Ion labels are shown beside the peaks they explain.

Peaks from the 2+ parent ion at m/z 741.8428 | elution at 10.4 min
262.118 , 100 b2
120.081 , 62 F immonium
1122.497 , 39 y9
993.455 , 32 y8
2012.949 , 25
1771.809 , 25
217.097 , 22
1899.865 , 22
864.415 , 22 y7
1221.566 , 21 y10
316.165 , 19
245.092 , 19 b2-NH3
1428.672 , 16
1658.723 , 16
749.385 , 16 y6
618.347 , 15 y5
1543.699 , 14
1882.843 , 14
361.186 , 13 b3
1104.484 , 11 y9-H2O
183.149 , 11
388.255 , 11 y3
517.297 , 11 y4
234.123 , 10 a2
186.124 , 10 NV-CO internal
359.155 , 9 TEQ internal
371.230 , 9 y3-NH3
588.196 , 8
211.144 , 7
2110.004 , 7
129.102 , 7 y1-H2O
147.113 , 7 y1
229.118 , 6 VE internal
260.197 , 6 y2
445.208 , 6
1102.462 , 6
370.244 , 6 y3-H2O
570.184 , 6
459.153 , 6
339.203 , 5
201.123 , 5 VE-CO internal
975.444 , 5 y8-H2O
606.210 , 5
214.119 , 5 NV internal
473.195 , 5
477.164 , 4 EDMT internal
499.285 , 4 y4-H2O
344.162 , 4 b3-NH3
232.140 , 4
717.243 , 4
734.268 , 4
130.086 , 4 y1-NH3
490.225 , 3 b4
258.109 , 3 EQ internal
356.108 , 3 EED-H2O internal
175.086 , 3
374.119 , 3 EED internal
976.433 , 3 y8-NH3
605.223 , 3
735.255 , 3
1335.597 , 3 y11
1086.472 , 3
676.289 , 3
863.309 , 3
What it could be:
#1 FNVEEDMTEQIK (99%)
Elemental formula: C63H99N15O24S
Mass error: +0.2 ppm
Share of listed intensity explained: 64%
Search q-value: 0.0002
Measured neutral mass: 1481.671 Da
Order not fixed by the main ion series: none

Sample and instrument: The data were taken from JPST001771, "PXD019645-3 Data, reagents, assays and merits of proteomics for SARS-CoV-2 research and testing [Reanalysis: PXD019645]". Sample conditions: material: cells. The proteins were cleaved with trypsin. Instrument: Orbitrap Fusion Lumos.